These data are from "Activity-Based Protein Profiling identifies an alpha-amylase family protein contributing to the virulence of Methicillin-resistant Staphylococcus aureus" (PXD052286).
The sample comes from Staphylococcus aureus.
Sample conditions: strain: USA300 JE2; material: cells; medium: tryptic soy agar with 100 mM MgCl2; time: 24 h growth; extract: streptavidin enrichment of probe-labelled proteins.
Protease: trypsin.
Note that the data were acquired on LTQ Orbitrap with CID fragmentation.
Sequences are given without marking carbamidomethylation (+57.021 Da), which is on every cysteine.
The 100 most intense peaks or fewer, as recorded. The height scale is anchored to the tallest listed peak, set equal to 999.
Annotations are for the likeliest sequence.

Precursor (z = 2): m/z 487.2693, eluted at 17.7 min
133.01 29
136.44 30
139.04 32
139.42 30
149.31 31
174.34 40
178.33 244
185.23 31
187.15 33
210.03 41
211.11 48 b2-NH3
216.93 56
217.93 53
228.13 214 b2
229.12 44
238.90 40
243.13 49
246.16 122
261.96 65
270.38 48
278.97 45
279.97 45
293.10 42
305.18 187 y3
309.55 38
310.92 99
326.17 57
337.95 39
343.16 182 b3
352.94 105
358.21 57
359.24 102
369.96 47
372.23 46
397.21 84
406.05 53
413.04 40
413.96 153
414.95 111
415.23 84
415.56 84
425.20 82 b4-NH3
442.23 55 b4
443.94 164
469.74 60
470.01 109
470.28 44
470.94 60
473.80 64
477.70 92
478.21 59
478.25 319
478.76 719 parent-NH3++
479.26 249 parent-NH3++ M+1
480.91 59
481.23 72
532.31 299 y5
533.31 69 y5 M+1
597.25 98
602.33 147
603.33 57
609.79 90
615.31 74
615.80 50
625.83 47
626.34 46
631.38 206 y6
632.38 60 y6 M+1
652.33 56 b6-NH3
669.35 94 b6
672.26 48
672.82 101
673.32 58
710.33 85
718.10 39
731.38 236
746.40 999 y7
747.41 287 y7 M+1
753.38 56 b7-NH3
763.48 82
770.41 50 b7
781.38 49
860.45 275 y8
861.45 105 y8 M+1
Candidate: INDVNITGK
Confidence in the match: confident
Formula: C41H72N12O15 | Calculated monoisotopic mass: 972.5240 Da | Intensity explained: 47% | Backbone bonds with an ion: 6 of 8 | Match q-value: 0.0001 | Order not fixed by the main ion series: N5-I6, G8-K9